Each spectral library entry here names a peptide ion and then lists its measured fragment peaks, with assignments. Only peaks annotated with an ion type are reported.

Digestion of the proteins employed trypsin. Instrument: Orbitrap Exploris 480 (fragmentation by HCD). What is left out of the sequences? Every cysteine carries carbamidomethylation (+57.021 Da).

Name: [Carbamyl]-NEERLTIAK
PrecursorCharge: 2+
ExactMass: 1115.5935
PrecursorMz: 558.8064
129.102(999) [y(1)-H2O]
130.086(808) [y(1)-NH3]
147.113(996) [y(1)]
158.056(109) [b(1)]
200.139(140) [y(2)-H2O]
201.124(137) [y(2)-NH3]
218.150(774) [y(2)]
384.687(172) [b(6)-H2O(2+)]
393.691(119) [b(6)(2+)]
550.290(751) [p-NH3(2+)]
572.240(152) [b(4)]
685.330(142) [b(5)]
768.366(108) [b(6)-H2O]
769.348(318) [b(6)-NH3]
786.375(547) [b(6)]
871.465(393) [a(7)]
882.437(176) [b(7)-NH3]
899.458(458) [b(7)]
942.502(196) [a(8)]
953.473(235) [b(8)-NH3]
970.499(443) [b(8)]
//
ID confidence: probable